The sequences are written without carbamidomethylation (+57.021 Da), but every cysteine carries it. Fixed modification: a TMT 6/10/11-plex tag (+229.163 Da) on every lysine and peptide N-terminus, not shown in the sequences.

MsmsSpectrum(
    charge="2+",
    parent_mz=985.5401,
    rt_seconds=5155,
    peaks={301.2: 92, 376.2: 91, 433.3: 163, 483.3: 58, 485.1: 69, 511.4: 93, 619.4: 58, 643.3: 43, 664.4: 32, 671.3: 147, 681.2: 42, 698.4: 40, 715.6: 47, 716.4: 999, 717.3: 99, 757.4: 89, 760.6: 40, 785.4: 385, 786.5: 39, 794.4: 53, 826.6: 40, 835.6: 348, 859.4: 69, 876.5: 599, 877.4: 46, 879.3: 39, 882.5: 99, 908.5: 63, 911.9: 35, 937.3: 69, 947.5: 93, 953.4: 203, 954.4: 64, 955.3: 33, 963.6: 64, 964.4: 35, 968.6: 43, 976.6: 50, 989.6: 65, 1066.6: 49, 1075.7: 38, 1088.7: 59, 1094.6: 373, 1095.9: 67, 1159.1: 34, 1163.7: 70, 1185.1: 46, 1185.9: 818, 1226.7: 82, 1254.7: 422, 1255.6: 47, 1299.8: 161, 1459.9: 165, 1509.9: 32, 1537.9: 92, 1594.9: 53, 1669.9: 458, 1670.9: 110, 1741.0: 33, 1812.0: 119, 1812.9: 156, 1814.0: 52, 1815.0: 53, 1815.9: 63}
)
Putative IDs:
#1 APICNPVLCPWGK (0.99)
Elemental formula: C84[13C]8H146N20[15N]2O21S2 | Calculated mass: 1969.0683 Da | Precursor mass error: -1.4 ppm | Backbone bonds with an ion: 11 of 12 | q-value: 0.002 | Protein: S-formylglutathione hydrolase (ESD, P10768) | Residues: 173-185 | Organism: Homo sapiens | Cleavage: one end was not made by the enzyme
Fragment matches: {"b1": 301.2, "y1": 376.2, "y2": 433.3, "a3": 483.3, "b3": 511.4, "y3": 619.4, "a4": 643.3, "b4": 671.3, "y4-H2O": 698.4, "y4": 716.4, "y4 iso1": 717.3, "a5": 757.4, "b5": 785.4, "b5 iso1": 786.5, "y12(2+)": 835.6, "y5-NH3": 859.4, "y5": 876.5, "y5 iso1": 877.4, "b6": 882.5, "b7-H2O": 963.6, "b7-H2O iso1": 964.4, "parent-H2O(2+)": 976.6, "y6": 989.6, "a8": 1066.6, "y7": 1088.7, "b8": 1094.6, "y8": 1185.9, "a9": 1226.7, "b9": 1254.7, "b9 iso1": 1255.6, "y9": 1299.8, "y10": 1459.9, "a11": 1509.9, "b11": 1537.9, "b12": 1594.9, "y12": 1669.9, "y12 iso1": 1670.9}

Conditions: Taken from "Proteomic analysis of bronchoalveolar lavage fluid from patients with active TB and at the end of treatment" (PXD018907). This one is from Homo sapiens. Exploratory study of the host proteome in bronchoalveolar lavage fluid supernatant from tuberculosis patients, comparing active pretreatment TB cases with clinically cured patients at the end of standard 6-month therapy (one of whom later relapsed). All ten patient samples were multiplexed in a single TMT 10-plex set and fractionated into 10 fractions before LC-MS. Experimental condition: material: bronchoalveolar lavage fluid supernatant; mixed groups: active TB pretreatment and end of treatment in one TMT set; extract: albumin and IgG depleted, C18 StageTip fractionated peptides; fraction: fraction 9. Protease used: trypsin. MS instrument: Orbitrap Fusion Lumos | fragmentation: CID. Expect fragment mass errors of up to 0.5 m/z.